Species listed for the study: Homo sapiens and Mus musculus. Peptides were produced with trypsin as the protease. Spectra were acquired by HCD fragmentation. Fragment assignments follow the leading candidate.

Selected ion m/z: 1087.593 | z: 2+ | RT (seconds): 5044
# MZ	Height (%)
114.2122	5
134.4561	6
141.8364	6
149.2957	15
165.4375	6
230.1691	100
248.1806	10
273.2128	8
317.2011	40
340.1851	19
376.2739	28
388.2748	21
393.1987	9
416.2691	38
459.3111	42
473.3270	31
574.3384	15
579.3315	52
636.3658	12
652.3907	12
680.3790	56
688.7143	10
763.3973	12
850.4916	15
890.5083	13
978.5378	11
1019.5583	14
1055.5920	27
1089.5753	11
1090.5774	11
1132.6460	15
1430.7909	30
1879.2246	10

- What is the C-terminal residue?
  K = lysine.

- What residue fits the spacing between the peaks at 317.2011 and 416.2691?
  They sit 99.0680 apart, and that matches valine (V) (residue mass 99.0684).

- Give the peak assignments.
  m/z 376.2739: y1
m/z 317.2011: b1
m/z 416.2691: b2
m/z 579.3315: b3
m/z 680.3790: b4
m/z 890.5083: b6
m/z 1019.5583: b7
m/z 1132.6460: b8
m/z 459.3111: y2-CH4SO
m/z 574.3384: y3-CH4SO
m/z 978.5378: y6-CH4SO
m/z 388.2748: a2
m/z 1055.5920: precursor-CH4SO++
m/z 340.1851: internal PLE
m/z 230.1691: cleaved tag

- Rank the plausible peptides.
  - [+229.1629]-SVYTPLELQYLDM[+15.9949]K[+229.1629] | 0.99

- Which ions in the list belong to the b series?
  b1, b2, b3, b4, b6, b7 and b8.

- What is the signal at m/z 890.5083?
  The ion b6 accounts for m/z 890.5083: the first 6 residues (SVYTPL), charge 1+.